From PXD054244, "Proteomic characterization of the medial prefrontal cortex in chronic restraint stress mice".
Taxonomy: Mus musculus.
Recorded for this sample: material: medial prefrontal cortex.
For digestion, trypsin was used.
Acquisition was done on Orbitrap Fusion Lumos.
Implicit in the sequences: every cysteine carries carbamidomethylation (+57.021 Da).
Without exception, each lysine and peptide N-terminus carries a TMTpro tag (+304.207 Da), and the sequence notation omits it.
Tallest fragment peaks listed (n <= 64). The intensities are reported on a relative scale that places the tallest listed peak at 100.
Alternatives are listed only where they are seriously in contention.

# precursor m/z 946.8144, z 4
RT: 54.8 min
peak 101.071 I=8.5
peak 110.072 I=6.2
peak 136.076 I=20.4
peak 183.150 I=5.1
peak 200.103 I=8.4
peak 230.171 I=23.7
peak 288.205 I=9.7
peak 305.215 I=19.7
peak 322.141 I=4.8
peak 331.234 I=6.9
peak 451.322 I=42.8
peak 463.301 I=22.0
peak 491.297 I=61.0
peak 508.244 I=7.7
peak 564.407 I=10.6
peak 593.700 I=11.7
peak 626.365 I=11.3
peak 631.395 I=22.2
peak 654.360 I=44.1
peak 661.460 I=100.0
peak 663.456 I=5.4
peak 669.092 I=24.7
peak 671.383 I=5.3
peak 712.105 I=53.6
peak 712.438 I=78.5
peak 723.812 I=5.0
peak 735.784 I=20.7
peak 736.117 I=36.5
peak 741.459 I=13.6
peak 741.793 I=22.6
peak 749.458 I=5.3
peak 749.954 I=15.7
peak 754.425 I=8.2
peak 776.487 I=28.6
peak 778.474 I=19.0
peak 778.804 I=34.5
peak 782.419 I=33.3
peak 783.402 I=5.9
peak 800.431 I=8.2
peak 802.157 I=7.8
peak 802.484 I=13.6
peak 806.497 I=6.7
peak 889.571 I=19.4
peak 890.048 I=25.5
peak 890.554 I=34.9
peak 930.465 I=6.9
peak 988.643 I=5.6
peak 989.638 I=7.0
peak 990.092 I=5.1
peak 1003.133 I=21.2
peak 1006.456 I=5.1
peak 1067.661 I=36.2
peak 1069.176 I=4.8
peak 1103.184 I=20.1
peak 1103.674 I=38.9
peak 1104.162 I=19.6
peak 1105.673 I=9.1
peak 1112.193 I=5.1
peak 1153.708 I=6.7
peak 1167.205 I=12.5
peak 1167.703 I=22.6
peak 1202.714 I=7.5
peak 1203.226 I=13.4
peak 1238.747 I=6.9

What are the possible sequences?
KGIIRPGTAFELLEAQAATGYVIDPIK, probability 0.99

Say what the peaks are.
101.071 = immonium Q; 136.076 = immonium Y; 200.103 = internal AQ; 305.215 = tag ion; 322.141 = internal TGY; 331.234 = y3(2+); 451.322 = y1; 564.407 = y2; 593.700 = b11(3+); 631.395 = b12(3+); 661.460 = y3; 669.092 = b13(3+); 712.105 = b14(3+); 712.438 = b14(3+) M+1; 735.784 = b15(3+); 736.117 = b15(3+) M+1; 776.487 = y4; 778.474 = b16(3+); 778.804 = b16(3+) M+1; 802.157 = b17(3+); 802.484 = b17(3+) M+1; 889.571 = y5; 890.048 = b11(2+); 890.554 = b11(2+) M+1; 988.643 = y6; 1003.133 = b13(2+); 1067.661 = b14(2+); 1167.205 = b16(2+); 1167.703 = b16(2+) M+1; 1202.714 = b17(2+); 1203.226 = b17(2+) M+1

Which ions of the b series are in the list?
b11, b12, b13, b14, b15, b16 and b17.